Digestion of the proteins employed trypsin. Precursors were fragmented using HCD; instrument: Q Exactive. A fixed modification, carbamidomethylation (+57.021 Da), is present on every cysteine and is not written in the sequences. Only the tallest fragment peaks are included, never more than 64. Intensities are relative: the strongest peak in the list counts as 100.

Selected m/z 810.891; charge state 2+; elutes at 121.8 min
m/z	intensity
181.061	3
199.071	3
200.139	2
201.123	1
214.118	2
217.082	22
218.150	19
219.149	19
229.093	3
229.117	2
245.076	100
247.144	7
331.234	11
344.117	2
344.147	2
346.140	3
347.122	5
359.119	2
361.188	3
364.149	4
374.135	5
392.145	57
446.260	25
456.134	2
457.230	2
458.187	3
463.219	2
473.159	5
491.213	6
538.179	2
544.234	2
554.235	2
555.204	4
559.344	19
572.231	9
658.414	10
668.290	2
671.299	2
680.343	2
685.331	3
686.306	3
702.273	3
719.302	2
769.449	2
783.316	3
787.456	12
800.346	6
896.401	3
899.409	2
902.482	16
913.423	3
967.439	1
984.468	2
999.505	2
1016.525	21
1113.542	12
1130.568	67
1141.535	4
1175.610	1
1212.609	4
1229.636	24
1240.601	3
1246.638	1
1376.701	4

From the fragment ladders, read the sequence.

Since the precursor at m/z 810.891 has charge 2+, its neutral mass is 1619.767 Da.

y ladder as read from the C-terminus, with water plus a proton (19.018) as the base:
y2 218.150: +199.132 = a gap that may be A + K (this step gives no order)
y3 331.234: +113.084 = L/I
y4 446.260: +115.026 = D
y5 559.344: +113.084 = L/I
y6 658.414: +99.070 = V
y7 787.456: +129.042 = E
y8 902.482: +115.026 = D
y9 1016.525: +114.043 = N
y10 1130.568: +114.043 = N
y11 1229.636: +99.068 = V
y12 1376.701: +147.065 = F
Gap from the last y ion to MH+: 244.07 = a gap that may be D + E, or M(+15.99) + P (this step gives no order)

b ions: N-terminus first, starting mass one proton (1.007):
b2 245.076: +244.069 = a gap that may be D + E, or M(+15.99) + P (this step gives no order)
b3 392.145: +147.069 = F
b4 491.213: +99.068 = V
b6 719.302: +228.089 = a gap that may be M + P, or N + N (this step gives no order)

That gives <gap 244.069>FVNNDEVLDL<gap 199.132>; these steps do not settle the rest. L is written for L/I.

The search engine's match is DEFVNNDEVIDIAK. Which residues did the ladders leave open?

244.069 = DE (calculated 244.070)
199.132 = AK (calculated 199.132)
The peptide's calculated mass is 1619.768 Da.

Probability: 0.99
Annotated peaks: 245.076: b(2); 1130.568: y(10); 392.145: b(3); 446.260: y(4); 1229.636: y(11); 217.082: a(2); 1016.525: y(9); 559.344: y(5); 219.149: FV-CO internal; 218.150: y(2); 902.482: y(8); 1113.542: y(10)-NH3; 787.456: y(7); 331.234: y(3); 658.414: y(6); 247.144: FV internal; 491.213: b(4); 473.159: NNDE internal; 374.135: b(3)-H2O; 1212.609: y(11)-NH3; 1376.701: y(12); 364.149: a(3); 361.188: FVN internal; 458.187: NDEV internal; 229.093: NN internal; 702.273: b(6)-NH3; 769.449: y(7)-H2O; 200.139: y(2)-H2O; 463.219: a(4); 457.230: DEVI internal; 999.505: y(9)-NH3; 229.117: EV internal; 359.119: NDE internal; 214.118: VN internal; 344.147: DEV internal; 719.302: b(6); 680.343: y(12)-NH3^2; 201.123: y(2)-NH3